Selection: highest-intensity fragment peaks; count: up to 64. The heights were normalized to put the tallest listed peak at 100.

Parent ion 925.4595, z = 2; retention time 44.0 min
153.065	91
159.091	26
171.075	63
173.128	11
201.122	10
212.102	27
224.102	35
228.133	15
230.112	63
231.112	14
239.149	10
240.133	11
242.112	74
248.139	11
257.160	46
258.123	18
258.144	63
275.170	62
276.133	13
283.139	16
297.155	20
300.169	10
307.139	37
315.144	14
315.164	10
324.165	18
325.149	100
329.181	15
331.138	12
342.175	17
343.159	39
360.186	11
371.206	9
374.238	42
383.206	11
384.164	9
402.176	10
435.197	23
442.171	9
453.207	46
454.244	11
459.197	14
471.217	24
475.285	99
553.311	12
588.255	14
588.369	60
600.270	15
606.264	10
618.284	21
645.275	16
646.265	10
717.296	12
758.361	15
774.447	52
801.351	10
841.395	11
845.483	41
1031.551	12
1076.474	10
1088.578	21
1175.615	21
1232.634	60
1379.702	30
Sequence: (+42.01)-AGATQFGSGWAWLTVQK (very likely)
Molecular formula: C86H124N22O24
Error: -6.2 ppm
Explained intensity: 80%
Protein: Superoxide dismutase (Fjoh_1129, A5FKV6)
Organism: Flavobacterium johnsoniae
Neutral mass: 1848.904 Da
Residues the ladder does not order: A1-G2, G9-W10, Q16-K17
What each peak is:
325.149,b4-H2O
475.285,y4
153.065,b2-H2O
242.112,b3
230.112,int. TQ
171.075,b2
258.144,y2-NH3
275.170,y2
1232.634,y11
588.369,y5
774.447,y6
257.160,y2-H2O
453.207,b5-H2O
374.238,y3
845.483,y7
343.159,b4
224.102,b3-H2O
1379.702,y12
212.102,int. TQ-H2O
159.091,immonium W
471.217,b5
618.284,b6
1088.578,y9
1175.615,y10
258.123,int. WA
600.270,b6-H2O
329.181,int. TVQ
228.133,int. VQ
315.144,int. GWA
276.133,int. QF
331.138,int. SGW
248.139,int. QF-CO
173.128,int. TV-CO
315.164,a4
801.351,b9-H2O
201.122,int. TV
1076.474,b11
300.169,int. WL
402.176,int. SGWA
371.206,int. AWL

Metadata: Organism: Flavobacterium johnsoniae UW101. The enzyme used for digestion was trypsin. Instrument | Orbitrap Fusion Lumos.